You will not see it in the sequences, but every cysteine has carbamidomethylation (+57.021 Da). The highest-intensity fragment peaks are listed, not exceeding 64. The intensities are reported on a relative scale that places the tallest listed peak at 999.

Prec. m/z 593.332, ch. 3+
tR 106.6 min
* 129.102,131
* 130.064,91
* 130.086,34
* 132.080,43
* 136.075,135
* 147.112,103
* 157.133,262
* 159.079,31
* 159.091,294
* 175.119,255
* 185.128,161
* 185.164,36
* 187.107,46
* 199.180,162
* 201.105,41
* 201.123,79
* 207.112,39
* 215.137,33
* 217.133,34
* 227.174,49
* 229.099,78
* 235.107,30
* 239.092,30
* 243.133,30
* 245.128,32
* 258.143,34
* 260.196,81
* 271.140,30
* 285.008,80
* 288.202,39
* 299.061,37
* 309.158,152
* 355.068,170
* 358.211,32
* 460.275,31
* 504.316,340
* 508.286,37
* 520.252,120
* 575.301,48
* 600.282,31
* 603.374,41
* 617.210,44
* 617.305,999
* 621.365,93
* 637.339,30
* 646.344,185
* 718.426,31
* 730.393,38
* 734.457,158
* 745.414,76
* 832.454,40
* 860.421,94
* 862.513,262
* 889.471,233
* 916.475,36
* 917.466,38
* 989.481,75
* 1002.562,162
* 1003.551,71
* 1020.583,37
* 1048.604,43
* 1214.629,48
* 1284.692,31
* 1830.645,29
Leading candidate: ILVTHGIQWLPMVDR
Confidence in the match: 99%
Mods: none; Calculated monoisotopic mass: 1776.9709 Da; Backbone bonds with an ion: 9 of 14; Species: Mytilus edulis; Order not shown by the fragments: V3-H5, M12-D14
Fragment assignments: 617.305 [y5]; 159.091 [imm. W]; 862.513 [b8]; 175.119 [y1]; 199.180 [a2]; 734.457 [b7]; 309.158 [y5^2]; 520.252 [y4]; 621.365 [b6]; 201.123 [int. VT]; 229.099 [int. PM]; 227.174 [b2]; 1214.629 [y10]; 1048.604 [b9]; 201.105 [int. PM-28]; 730.393 [y6]; 916.475 [y7]; 600.282 [y5-17]

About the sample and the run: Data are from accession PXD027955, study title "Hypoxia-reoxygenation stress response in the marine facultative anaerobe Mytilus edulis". Origin (species): Mytilus edulis. Recorded for this sample: material: digestive gland mitochondria; extract: phosphoprotein enrichment; treatment: hypoxia-reoxygenation (10 min anoxia, 15 min reoxygenation). Proteins were subjected to digestion with trypsin. The instrument in this experiment was Q Exactive.